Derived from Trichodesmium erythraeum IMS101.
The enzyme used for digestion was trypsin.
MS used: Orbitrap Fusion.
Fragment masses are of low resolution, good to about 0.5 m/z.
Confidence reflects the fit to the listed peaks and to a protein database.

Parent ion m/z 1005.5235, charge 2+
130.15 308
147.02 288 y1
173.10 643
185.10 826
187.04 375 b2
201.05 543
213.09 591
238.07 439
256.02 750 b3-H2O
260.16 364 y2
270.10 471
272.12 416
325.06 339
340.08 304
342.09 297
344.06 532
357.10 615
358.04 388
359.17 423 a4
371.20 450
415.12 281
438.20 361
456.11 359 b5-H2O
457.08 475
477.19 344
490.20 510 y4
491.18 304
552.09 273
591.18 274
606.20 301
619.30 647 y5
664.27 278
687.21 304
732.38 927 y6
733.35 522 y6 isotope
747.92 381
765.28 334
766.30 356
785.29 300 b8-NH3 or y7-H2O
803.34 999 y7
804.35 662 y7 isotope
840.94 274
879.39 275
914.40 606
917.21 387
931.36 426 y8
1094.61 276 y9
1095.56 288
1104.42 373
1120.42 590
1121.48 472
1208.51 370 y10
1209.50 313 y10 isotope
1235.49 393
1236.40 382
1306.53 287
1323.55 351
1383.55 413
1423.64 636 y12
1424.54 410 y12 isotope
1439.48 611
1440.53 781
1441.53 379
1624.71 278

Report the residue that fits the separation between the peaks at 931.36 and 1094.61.
The gap equals 163.25 and corresponds to tyrosine (Y), which has a residue mass of 163.06.

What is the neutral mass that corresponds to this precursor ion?
Result 2009.032 Da; calc: (m/z − 1.00728) × 2.

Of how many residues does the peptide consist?
It contains 18 residues.

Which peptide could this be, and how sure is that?
VSSISLTNNYQALETEIK
Chance of being right: 99%
Other possibilities: n/a

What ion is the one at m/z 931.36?
The ion y8 gives the peak at m/z 931.36; it corresponds to the last 8 residues (QALETEIK), charge 1+.

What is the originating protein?
UDP-N-acetylmuramoyl-L-alanyl-D-glutamate--2,6-diaminopimelate ligase (murE, Q10X66), residues 20 to 37.

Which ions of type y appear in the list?
y1, y2, y4, y5, y6, y7, y8, y9, y10 and y12.

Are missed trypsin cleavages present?
None present.